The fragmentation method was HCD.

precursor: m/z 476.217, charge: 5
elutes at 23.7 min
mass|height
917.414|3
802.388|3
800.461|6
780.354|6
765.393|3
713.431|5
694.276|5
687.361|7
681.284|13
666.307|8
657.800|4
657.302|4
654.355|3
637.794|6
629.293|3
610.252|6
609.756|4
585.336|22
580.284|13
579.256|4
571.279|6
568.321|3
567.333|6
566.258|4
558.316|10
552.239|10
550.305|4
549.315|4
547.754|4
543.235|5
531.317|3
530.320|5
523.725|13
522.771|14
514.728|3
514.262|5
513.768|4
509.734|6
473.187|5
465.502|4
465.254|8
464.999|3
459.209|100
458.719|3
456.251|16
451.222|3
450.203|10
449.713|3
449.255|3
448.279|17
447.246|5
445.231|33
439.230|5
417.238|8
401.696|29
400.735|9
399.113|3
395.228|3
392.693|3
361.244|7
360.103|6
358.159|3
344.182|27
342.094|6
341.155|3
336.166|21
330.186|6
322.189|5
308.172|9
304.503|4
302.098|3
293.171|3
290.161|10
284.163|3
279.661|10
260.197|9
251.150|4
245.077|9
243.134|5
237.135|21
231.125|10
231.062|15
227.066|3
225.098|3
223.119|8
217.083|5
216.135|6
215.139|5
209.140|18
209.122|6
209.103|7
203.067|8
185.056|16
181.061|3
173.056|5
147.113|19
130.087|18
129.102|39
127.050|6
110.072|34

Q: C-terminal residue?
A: Lysine, K.

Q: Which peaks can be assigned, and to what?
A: 147.113 is y1 +K, 260.197 is y2 +L, 361.244 is y3 +T, 448.279 is y4 +S, 585.336 is y5 +H, 293.171 is y5²⁺, 713.431 is y6 +K, 800.461 is y7 +S, 400.735 is y7²⁺, 465.254 is y8²⁺ +E, 522.771 is y9²⁺ +D, 580.284 is y10²⁺ +D, 637.794 is y11²⁺ +D, 666.307 is y12²⁺ +G, 237.135 is b2 +HV, 308.172 is b3 +A, 445.231 is b4 +H, 223.119 is b4²⁺, 558.316 is b5 +L, 279.661 is b5²⁺, 687.361 is b6 +E, 344.182 is b6²⁺, 802.388 is b7 +D, 401.696 is b7²⁺, 917.414 is b8 +D, 459.209 is b8²⁺, 552.239 is b10²⁺ +EG, 609.756 is b11²⁺ +D, 129.102 is y1-H2O, 130.087 is y1-NH3, 284.163 is y5-H2O²⁺, 456.251 is y8-H2O²⁺, 513.768 is y9-H2O²⁺, 571.279 is y10-H2O²⁺, 657.302 is y12-H2O²⁺, 657.800 is y12-NH3²⁺, 290.161 is b3-H2O, 392.693 is b7-H2O²⁺, 450.203 is b8-H2O²⁺, 514.728 is b9-H2O²⁺, 543.235 is b10-H2O²⁺, 209.140 is a2, 417.238 is a4, 530.320 is a5, 173.056 is GD internal, 203.067 is DD-CO internal, 209.103 is AH internal, 215.139 is TL internal, 216.135 is SK internal, 217.083 is ES internal, 225.098 is HS internal, 227.066 is ED-H2O internal, 231.062 is DD internal, 243.134 is LE internal, 245.077 is ED internal, 251.150 is HL internal, 302.098 is DEG internal, 322.189 is AHL internal, 342.094 is EDD-H2O internal, 358.159 is LED internal, 360.103 is EDD internal, 439.230 is HSTL internal, 473.187 is LEDD internal, 110.072 is Imm-H

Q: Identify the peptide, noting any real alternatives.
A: HVAHLEDDEGDDDESKHSTLK
ID confidence: 0.99

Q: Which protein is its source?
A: Mitogen-activated protein kinase kinase kinase kinase 3 (MAP4K3, Q8IVH8), residues 408 to 428.